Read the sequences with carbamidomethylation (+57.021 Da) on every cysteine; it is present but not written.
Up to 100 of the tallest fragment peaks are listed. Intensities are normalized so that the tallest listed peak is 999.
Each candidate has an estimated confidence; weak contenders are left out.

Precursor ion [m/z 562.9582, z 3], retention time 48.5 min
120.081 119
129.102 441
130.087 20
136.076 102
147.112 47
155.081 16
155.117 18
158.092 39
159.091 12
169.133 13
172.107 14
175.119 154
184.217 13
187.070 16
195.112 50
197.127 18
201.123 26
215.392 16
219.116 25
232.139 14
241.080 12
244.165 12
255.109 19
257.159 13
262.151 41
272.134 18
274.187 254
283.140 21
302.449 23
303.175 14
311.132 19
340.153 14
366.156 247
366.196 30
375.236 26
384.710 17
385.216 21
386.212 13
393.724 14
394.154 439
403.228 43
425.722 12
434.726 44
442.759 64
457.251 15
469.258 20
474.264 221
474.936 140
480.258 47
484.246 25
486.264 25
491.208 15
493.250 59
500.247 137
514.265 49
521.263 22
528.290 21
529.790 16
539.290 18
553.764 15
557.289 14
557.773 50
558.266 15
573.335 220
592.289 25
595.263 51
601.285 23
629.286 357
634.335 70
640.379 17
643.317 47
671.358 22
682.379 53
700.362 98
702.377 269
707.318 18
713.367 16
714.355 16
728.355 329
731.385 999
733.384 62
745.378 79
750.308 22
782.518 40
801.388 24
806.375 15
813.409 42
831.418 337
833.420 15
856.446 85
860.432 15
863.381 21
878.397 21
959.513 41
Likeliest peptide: DRLDEVKEQ(+0.98)VAEVR 0.99
Modifications: deamidation on Q9; Molecular formula: C70H119N21O27; Monoisotopic mass: 1685.8584 Da; Share of listed intensity explained: 42%; Cleavages seen: 12 of 13; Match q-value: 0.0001; Species: Homo sapiens
Fragment matches: 175.12 -> y1, 274.19 -> y2, 403.23 -> y3, 474.26 -> y4, 573.34 -> y5, 702.38 -> y6, 831.42 -> y7, 959.51 -> y8, 480.26 -> y8++, 529.79 -> y9++, 272.13 -> b2, 385.22 -> b3, 500.25 -> b4, 629.29 -> b5, 728.36 -> b6, 856.45 -> b7, 493.25 -> b8++, 557.77 -> b9++, 158.09 -> y1-NH3, 257.16 -> y2-NH3, 813.41 -> y7-H2O, 643.32 -> y11-NH3++, 255.11 -> b2-NH3, 484.25 -> b8-H2O++, 700.36 -> a6, 557.29 -> precursor-NH3+++

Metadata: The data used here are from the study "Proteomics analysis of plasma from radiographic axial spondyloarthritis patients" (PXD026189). The sample comes from Homo sapiens. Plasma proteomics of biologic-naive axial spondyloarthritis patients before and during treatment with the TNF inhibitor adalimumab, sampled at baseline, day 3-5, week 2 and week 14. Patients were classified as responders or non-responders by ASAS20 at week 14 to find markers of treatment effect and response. Proteins were digested with trypsin. The data come from Q Exactive HF.